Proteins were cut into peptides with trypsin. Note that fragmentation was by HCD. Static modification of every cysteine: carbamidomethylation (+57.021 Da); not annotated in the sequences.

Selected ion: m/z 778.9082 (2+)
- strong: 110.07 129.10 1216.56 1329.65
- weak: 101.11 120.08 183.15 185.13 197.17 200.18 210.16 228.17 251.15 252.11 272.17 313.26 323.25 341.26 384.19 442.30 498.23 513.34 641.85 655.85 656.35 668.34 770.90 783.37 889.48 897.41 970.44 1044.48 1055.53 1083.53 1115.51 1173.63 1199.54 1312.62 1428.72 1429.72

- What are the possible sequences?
  KVITAFNDGLNHLD, 0.99

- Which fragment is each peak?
  immonium H = 110.07, y11 = 1216.56, y12 = 1329.65, y3 = 384.19, y9 = 1044.48, b11 = 1173.63, y10 = 1115.51, b3 = 341.26, y6 = 668.34, y4 = 498.23, b2 = 228.17, b3-H2O = 323.25, y8 = 897.41, a1 = 101.11, a3 = 313.26, immonium F = 120.08, b12 2+ M+1 = 656.35, b12 2+ = 655.85, b2-H2O = 210.16, y11-NH3 = 1199.54, y7 = 783.37, y13 M+1 = 1429.72, int HL = 251.15, int NH = 252.11, y12-NH3 = 1312.62, b5 = 513.34, y13 = 1428.72, b8 = 889.48, a2 = 200.18, b4 = 442.30

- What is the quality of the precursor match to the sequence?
  The theoretical value, m/z 778.9070, yields a relative error of +1.5 ppm.

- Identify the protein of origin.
  Hemoglobin subunit beta-1 (Hbb-b1, P02088), residues 67 to 80; number of other genes with the same peptide: 2.

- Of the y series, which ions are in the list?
  y3, y4, y6, y7, y8, y9, y10, y11, y12 and y13.

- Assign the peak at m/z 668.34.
  The ion observed at m/z 668.34 is y6. It represents the last 6 residues (GLNHLD), charge 1+.